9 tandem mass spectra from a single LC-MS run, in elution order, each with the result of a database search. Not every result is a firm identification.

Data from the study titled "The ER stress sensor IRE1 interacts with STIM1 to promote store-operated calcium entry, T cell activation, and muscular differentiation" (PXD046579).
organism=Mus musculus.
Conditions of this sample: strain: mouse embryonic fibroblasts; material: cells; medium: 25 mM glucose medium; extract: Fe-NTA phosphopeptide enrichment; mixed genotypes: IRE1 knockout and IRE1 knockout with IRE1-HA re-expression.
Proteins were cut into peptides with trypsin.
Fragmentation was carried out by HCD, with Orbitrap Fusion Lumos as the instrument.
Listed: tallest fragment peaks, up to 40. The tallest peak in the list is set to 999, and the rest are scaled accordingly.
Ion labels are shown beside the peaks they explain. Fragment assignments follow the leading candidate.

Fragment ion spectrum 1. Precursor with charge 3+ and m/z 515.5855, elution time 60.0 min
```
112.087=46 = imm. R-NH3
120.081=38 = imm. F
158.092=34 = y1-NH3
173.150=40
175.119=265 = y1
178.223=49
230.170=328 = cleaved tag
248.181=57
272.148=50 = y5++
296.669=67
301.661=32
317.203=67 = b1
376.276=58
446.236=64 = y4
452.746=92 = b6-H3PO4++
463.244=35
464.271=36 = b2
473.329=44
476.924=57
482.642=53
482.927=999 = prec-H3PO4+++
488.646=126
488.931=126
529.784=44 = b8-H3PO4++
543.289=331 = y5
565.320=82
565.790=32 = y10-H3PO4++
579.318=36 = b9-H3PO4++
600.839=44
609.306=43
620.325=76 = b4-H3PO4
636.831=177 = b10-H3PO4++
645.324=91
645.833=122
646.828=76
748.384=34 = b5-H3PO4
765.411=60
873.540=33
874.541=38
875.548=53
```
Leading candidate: (tmt)-SFSS(ph)QRPGVDR (weak) or (tmt)-SFS(ph)SQRPGVDR (weak)
The site of the modification is ambiguous.
Source protein: Protein PRRC2C (Prrc2c, Q3TLH4) | Location: 1514-1524 | Taxon: Mus musculus

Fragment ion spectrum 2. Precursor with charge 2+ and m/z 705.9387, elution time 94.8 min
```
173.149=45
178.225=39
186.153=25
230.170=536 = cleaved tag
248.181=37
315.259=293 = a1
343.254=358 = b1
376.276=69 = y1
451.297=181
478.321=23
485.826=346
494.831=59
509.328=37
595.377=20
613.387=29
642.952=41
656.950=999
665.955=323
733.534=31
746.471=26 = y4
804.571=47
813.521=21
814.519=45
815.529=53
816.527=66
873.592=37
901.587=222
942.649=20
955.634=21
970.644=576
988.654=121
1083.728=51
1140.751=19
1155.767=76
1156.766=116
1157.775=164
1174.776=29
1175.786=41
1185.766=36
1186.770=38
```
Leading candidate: (tmt)-LPPQQIEK(tmt) (very weak)

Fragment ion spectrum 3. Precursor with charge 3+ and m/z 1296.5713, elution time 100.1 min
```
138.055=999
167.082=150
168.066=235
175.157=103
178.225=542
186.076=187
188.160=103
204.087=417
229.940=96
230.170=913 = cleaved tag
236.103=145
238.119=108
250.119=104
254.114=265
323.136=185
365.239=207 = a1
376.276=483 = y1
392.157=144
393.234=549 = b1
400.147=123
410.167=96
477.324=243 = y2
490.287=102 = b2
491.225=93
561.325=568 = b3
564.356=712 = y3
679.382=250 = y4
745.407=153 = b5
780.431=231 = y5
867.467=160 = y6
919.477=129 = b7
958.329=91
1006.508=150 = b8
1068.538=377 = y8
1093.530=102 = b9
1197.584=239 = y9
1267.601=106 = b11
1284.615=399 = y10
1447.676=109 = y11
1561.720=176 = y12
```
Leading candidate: (tmt)-YPAPSSSSSSSSSSSSSS(ph)PSSVNYSESNSTDSTK(tmt) (very weak) or (tmt)-YPAPSSSSSSSSS(ph)SSSSSPSSVNYSESNSTDSTK(tmt) (very weak) or (tmt)-YPAPSSSSSSSSSSSSSSPS(ph)SVNYSESNSTDSTK(tmt) (very weak) or (tmt)-YPAPSSSSSSSSSS(ph)SSSSPSSVNYSESNSTDSTK(tmt) (very weak)
The site of the modification is ambiguous.

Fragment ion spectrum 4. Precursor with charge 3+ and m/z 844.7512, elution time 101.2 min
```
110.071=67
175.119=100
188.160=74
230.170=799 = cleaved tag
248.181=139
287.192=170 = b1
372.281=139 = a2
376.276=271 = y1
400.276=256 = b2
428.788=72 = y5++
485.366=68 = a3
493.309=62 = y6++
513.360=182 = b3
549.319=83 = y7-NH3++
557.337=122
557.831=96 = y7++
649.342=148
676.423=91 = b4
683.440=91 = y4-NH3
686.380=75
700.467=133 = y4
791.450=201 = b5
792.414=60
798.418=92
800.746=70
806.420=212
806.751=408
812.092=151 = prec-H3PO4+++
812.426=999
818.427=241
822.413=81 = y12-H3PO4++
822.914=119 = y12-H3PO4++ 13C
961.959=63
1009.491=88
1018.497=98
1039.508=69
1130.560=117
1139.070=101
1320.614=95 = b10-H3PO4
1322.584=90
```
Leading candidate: (tmt)-GLLYDS(ph)SEEDEERPARK(tmt) (weak) or (tmt)-GLLYDSS(ph)EEDEERPARK(tmt) (weak)
The site of the modification is ambiguous.
Source protein: DNA replication licensing factor MCM2 (Mcm2, P97310) | Location: 134-150 | Taxon: Mus musculus

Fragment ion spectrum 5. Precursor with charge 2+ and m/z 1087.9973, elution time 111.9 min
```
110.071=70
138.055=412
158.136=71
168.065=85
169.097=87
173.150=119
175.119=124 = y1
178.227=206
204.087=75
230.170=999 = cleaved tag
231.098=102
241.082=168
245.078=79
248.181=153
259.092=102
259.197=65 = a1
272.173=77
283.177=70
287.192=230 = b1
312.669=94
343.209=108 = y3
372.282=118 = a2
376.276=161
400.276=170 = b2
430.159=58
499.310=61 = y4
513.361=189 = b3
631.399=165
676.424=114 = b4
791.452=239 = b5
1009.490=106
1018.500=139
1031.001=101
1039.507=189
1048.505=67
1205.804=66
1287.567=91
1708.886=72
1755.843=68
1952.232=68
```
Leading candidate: (tmt)-GLLYDS(ph)SEEDEERPAR (weak) or (tmt)-GLLYDSS(ph)EEDEERPAR (very weak)
The site of the modification is ambiguous.
Source protein: DNA replication licensing factor MCM2 (Mcm2, P97310) | Location: 134-149 | Taxon: Mus musculus

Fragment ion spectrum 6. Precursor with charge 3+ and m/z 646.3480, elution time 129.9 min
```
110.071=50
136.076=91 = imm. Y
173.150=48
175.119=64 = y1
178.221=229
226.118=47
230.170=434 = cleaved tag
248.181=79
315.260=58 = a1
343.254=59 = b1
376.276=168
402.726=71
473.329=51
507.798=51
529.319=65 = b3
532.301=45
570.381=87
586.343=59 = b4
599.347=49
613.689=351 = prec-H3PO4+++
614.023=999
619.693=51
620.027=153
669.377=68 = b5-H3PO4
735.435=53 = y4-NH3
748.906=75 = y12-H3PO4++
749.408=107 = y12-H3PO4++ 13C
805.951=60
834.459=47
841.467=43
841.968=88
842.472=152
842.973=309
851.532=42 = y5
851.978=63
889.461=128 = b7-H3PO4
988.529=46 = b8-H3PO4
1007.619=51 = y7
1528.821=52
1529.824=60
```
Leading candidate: (tmt)-IGEGT(ph)YGVVYK(tmt)GR (very strong)
Modifications: a TMT 6/10/11-plex tag on the N-terminus, phosphorylation on T5 and a TMT 6/10/11-plex tag on K11 | Precursor error: -0.2 ppm | Intensity explained: 36% | Source protein: Cyclin-dependent kinase 1 (Cdk1, P11440) | Location: 10-22 | Taxon: Mus musculus | Stretches of unproven order: G2-E3, T5-Y6, G7-V8, V9-G12

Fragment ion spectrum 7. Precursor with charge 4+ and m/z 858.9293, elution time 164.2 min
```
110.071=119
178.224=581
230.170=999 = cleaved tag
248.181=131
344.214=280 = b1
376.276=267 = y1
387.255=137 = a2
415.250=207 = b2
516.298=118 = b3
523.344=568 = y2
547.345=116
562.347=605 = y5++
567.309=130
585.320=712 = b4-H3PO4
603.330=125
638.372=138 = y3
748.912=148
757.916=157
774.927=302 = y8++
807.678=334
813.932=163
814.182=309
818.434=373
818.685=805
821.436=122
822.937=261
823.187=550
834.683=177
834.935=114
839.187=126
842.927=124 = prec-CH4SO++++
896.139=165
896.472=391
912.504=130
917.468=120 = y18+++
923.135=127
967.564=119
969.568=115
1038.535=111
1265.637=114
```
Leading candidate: (tmt)-NATS(ph)PQVQRPSFM(ox)DYFDK(tmt)QDFK(tmt) (weak) or (tmt)-NATSPQVQRPS(ph)FM(ox)DYFDK(tmt)QDFK(tmt) (weak)
The site of the modification is ambiguous.
Source protein: Serine/threonine-protein kinase 3 (Stk3, Q9JI10) | Location: 388-409 | Taxon: Mus musculus

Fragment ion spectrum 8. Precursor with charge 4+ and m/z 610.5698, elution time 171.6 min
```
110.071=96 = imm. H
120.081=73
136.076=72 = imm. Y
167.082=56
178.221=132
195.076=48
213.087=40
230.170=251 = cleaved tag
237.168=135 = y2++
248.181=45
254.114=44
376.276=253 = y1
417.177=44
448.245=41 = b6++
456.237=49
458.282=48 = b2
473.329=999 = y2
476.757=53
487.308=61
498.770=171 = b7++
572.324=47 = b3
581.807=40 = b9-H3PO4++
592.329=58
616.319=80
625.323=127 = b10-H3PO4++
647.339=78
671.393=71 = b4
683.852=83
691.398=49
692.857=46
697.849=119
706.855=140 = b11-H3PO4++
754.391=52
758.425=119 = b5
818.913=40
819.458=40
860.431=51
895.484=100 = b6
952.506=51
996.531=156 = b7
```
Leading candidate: (tmt)-LDNVSHTPS(ph)SYIETLPK(tmt) (moderate) or (tmt)-LDNVSHTPSS(ph)YIETLPK(tmt) (very weak)
The site of the modification is ambiguous.
Source protein: Nucleosome assembly protein 1-like 4 (Nap1l4, Q78ZA7) | Location: 45-61 | Taxon: Mus musculus

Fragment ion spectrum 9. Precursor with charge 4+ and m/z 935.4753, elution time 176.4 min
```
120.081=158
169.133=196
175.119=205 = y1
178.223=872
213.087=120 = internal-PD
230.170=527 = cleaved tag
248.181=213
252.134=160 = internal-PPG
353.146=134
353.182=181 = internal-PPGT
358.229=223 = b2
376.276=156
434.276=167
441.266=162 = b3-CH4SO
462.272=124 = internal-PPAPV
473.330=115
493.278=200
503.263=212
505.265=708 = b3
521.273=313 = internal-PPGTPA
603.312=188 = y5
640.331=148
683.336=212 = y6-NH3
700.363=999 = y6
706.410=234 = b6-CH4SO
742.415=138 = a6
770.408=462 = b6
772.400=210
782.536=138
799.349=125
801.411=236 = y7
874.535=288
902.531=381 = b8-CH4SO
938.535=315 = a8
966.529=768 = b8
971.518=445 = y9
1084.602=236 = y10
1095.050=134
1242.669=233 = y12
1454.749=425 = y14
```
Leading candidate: (tmt)-GAM(ox)PPAPVPPGTPAPPGPATMM(ox)PDGTLGLTPPTTER (weak) or (tmt)-GAM(ox)PPAPVPPGTPAPPGPATM(ox)MPDGTLGLTPPTTER (weak)
The site of the modification is ambiguous.
Source protein: Non-POU domain-containing octamer-binding protein (Nono, Q99K48) | Location: 401-436 | Taxon: Mus musculus